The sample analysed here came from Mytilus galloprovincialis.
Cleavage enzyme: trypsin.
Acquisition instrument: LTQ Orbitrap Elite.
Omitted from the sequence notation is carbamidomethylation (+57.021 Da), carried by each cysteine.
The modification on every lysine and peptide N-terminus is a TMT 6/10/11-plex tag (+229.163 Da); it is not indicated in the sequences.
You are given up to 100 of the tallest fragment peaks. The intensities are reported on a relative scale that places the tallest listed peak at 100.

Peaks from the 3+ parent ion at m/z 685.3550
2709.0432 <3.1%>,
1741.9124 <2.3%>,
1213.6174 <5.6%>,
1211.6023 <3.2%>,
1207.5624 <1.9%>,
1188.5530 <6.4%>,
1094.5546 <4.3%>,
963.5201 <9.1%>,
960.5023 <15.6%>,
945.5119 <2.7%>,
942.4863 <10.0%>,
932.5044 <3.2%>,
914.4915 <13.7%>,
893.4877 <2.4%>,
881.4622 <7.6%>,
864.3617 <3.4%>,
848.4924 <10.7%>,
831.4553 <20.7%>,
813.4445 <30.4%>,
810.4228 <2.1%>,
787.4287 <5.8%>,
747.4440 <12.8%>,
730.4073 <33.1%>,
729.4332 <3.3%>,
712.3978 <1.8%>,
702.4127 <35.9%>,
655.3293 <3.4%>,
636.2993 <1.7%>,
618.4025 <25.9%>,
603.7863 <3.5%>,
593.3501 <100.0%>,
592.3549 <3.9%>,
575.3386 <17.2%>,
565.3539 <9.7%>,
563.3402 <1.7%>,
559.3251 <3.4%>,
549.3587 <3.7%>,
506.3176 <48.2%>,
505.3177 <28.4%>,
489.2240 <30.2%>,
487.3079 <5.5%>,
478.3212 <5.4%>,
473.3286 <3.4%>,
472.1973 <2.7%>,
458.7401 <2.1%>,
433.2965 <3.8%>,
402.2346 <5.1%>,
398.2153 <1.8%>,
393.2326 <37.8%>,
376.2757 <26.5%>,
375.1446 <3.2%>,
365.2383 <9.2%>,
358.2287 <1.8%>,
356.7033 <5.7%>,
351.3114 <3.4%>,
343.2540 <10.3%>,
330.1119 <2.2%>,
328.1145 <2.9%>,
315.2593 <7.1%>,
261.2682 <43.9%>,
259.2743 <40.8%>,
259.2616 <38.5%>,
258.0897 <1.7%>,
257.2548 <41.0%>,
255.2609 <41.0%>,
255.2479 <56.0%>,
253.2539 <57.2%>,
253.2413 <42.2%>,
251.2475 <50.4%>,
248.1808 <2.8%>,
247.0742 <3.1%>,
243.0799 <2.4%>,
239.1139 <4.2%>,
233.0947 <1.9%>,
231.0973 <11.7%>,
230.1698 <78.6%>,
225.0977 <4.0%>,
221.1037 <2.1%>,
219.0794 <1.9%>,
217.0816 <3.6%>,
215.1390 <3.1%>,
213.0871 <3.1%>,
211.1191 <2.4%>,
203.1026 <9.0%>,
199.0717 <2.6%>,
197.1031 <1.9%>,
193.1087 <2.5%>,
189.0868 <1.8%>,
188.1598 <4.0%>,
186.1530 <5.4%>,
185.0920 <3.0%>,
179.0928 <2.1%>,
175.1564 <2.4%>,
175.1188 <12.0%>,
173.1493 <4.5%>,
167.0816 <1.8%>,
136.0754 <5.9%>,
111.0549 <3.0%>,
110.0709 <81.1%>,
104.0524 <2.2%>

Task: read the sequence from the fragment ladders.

In neutral form, the 3+ precursor at m/z 685.3550 has a mass of 2053.043 Da.

y series (read from the C-terminus; start 19.018, water plus a proton):
y1 376.2757: +357.2579 = K(+229.16)
y2 505.3177: +129.0420 = E
y3 618.4025: +113.0848 = L/I
y4 747.4440: +129.0415 = E
y5 848.4924: +101.0484 = T
y6 963.5201: +115.0277 = D
y7 1094.5546: +131.0345 = M
Remainder from the last y ion to MH+: 959.50 = a gap of unknown composition

Starting from a proton (1.007), the b series reads from the N-terminus:
b1 393.2326: +392.2253 = Y with the terminal +229.16
b2 506.3176: +113.0850 = L/I
b3 593.3501: +87.0325 = S
b4 730.4073: +137.0572 = H
b5 831.4553: +101.0480 = T
b6 960.5023: +129.0470 = E

YLSHTEMDTELEK matches; calculated mass 2053.044 Da. The ladders do not distinguish L from I.

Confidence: 0.99
Fragment ions: 376.2757 is y1 | 505.3177 is y2 | 618.4025 is y3 | 747.4440 is y4 | 848.4924 is y5 | 963.5201 is y6 | 1094.5546 is y7 | 393.2326 is b1 | 506.3176 is b2 | 593.3501 is b3 | 730.4073 is b4 | 831.4553 is b5 | 960.5023 is b6 | 603.7863 is b8²⁺ | 487.3079 is y2-H2O | 729.4332 is y4-H2O | 945.5119 is y6-H2O | 575.3386 is b3-H2O | 712.3978 is b4-H2O | 356.7033 is b4-H2O²⁺ | 813.4445 is b5-H2O | 942.4863 is b6-H2O | 1188.5530 is b8-H2O | 365.2383 is a1 | 478.3212 is a2 | 565.3539 is a3 | 702.4127 is a4 | 932.5044 is a6 | 189.0868 is internal DT-CO | 197.1031 is internal SH-CO | 199.0717 is internal DT-H2O | 203.1026 is internal TE-CO | 211.1191 is internal HT-CO | 213.0871 is internal TE-H2O | 217.0816 is internal DT | 219.0794 is internal MD-CO | 221.1037 is internal HT-H2O | 225.0977 is internal SH | 231.0973 is internal TE | 239.1139 is internal HT | 247.0742 is internal MD | 104.0524 is imm M | 110.0709 is imm H | 136.0754 is imm Y | 230.1698 is intact tag